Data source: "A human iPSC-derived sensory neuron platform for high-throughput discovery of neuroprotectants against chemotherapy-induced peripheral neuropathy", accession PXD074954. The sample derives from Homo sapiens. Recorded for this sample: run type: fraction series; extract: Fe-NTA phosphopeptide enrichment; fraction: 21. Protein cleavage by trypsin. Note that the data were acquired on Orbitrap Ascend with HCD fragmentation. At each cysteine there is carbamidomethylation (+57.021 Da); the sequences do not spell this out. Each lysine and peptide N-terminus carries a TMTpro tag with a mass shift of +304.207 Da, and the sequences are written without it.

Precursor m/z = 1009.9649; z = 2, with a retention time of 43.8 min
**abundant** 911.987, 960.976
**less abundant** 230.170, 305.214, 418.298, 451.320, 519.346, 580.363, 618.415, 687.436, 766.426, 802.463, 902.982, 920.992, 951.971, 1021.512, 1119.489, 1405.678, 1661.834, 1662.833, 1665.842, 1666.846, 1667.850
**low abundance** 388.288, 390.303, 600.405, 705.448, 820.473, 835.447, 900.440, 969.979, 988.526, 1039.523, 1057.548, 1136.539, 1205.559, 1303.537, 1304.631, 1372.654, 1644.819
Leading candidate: LTVS(ph)DGES(ph)GEEK
Conf.: near certain, 99%
Next best: none in contention
Modifications: phosphorylation on S4 and phosphorylation on S8
Formula: C66[13C]14H135N15[15N]4O36P2
Calculated mass: 2017.9143 Da
Mass error: +0.4 ppm
Share of listed intensity explained: 44%
Backbone bonds with an ion: 7 of 11
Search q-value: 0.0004
Protein: Transcriptional regulator ATRX (ATRX, P46100)
Species: Homo sapiens
Order taken from the database: S4-D5, G6-S8, G9-E10
Matched peaks:
451.32: y1 +K
580.36: y2 +E
766.43: y4 +GE
1119.49: y7 +GES(ph)
418.30: b1 +L
519.35: b2 +T
618.42: b3 +V
900.44: b5 +S(ph)D
835.45: y5-98
1021.51: y7-98
1136.54: y8-98
1303.54: y9-98
600.41: b3-18
687.44: b4-98
802.46: b5-98
988.53: b7-98
390.30: a1
960.98: parent-98(2+)
305.21: tag ion